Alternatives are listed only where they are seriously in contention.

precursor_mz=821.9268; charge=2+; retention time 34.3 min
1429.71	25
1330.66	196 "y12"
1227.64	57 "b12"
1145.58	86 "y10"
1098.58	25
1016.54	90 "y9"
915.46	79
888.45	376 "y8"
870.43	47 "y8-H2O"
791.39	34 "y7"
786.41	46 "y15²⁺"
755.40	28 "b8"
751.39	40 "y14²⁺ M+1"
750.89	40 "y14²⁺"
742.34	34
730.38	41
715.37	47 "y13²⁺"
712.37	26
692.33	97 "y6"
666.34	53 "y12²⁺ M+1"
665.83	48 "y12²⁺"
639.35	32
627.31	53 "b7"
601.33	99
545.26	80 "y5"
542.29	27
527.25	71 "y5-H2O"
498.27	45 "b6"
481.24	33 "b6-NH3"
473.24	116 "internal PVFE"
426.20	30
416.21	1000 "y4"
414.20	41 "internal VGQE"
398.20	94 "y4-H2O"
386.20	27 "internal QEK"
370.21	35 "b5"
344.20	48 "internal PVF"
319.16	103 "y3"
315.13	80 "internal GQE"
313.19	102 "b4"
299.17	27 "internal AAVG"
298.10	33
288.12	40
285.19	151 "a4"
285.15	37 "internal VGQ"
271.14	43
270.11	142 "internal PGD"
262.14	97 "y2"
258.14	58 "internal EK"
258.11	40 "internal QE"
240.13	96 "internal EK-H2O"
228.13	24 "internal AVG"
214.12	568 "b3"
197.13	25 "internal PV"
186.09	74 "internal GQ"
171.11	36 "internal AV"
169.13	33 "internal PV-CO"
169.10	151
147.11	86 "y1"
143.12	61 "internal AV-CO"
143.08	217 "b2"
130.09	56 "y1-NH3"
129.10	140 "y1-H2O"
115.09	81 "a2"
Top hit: AAAVGQEKPVFEPGDK
Estimated confidence: 99%
Mods: none | Chemical formula: C73H115N19O24 | Error: +1.7 ppm | Explained intensity: 89% | Protein: Protein KRI1 homolog (KRI1, Q8N9T8) | Residues: 483-498 | Species: Homo sapiens | Measured neutral mass: 1641.839 Da | Order not fixed by the main ion series: none

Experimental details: Species of origin: Homo sapiens. Recorded for this sample: clinical group: histologically normal; time: adult; material: B cells; extract: basic reversed-phase peptide fractionation; method: basic reversed-phase fractionation, LTQ Orbitrap Elite; fraction: 20. Precursor fragmentation: HCD.